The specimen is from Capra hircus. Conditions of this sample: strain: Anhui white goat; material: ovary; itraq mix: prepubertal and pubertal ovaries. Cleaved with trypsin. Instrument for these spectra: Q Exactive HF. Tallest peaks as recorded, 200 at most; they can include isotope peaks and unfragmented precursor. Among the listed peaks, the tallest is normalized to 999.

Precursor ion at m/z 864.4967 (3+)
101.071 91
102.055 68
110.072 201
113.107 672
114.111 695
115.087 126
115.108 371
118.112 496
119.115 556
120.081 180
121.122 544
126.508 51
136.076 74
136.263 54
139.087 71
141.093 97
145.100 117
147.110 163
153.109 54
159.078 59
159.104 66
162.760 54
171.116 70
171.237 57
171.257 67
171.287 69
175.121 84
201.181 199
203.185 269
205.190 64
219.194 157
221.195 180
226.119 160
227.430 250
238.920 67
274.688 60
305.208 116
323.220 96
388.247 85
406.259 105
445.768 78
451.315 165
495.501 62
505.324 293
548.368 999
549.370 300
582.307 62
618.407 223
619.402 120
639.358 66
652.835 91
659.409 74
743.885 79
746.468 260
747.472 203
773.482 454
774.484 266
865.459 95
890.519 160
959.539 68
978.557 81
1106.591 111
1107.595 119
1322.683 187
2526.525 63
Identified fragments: 451.32 (y1) | 548.37 (y2) | 274.69 (y2 2+) | 773.48 (y4) | 406.26 (b1) | 505.32 (b2) | 618.41 (b3) | 746.47 (b4) | 890.52 (b6) | 1106.59 (b8) | 959.54 (b7-H2O) | 226.12 (int(PQ)) | 101.07 (immonium Q) | 102.06 (immonium E) | 305.21 (tag ion) | 113.11 (reporter) | 114.11 (reporter) | 115.11 (reporter) | 118.11 (reporter) | 119.12 (reporter) | 121.12 (reporter) | 549.37 (y2 isotope) | 747.47 (b4 isotope) | 774.48 (y4 isotope) | 1107.60 (b8 isotope)
Likeliest peptide: [+304.2054]-TVLQGSSEGTGLSALLPQPK[+304.2054] (90%)
PTMs: an iTRAQ 8-plex tag on the N-terminus and an iTRAQ 8-plex tag on K20
Molecular formula: C100[13C]14H195N29[15N]2O36
Theoretical neutral mass: 2590.4791 Da
Explained intensity: 65%